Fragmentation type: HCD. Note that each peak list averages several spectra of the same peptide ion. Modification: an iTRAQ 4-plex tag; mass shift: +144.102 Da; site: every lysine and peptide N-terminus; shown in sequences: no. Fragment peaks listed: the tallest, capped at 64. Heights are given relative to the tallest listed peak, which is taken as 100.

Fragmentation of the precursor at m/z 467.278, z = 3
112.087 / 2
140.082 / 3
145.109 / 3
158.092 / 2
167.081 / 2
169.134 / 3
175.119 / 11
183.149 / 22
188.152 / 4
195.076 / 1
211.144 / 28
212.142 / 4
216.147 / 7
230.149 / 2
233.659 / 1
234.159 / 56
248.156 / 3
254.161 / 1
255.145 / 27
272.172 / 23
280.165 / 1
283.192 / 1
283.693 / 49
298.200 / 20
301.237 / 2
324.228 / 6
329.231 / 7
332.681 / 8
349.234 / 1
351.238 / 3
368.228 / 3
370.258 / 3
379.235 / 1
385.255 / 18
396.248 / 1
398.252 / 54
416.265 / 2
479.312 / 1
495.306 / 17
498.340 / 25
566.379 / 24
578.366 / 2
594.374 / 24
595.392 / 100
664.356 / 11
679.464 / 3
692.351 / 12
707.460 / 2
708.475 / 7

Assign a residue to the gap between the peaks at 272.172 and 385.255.
The two peaks differ by 113.083; this matches leucine or isoleucine (L/I), residue mass 113.084.

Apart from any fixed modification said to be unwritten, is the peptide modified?
Yes. On the peptide: phosphorylation on S3.

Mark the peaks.
* 175.119 = y1 +R
* 272.172 = y2 +P
* 385.255 = y3 +I
* 498.340 = y4 +I
* 595.392 = y5 +P
* 298.200 = y5++
* 708.475 = y6 +I
* 216.147 = b1 +A
* 329.231 = b2 +L
* 692.351 = b5 +S[+79.9663]PV
* 158.092 = y1-NH3
* 254.161 = y2-H2O
* 255.145 = y2-NH3
* 368.228 = y3-NH3
* 578.366 = y5-NH3
* 398.252 = b3-H3PO4
* 495.306 = b4-H3PO4
* 594.374 = b5-H3PO4
* 707.460 = b6-H3PO4
* 188.152 = a1
* 301.237 = a2
* 664.356 = a5
* 183.149 = IP-CO internal
* 211.144 = IP internal
* 324.228 = IPI internal
* 112.087 = imm. R-NH3
* 145.109 = intact tag

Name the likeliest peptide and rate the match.
ALS[+79.9663]PVIPIIPR 99%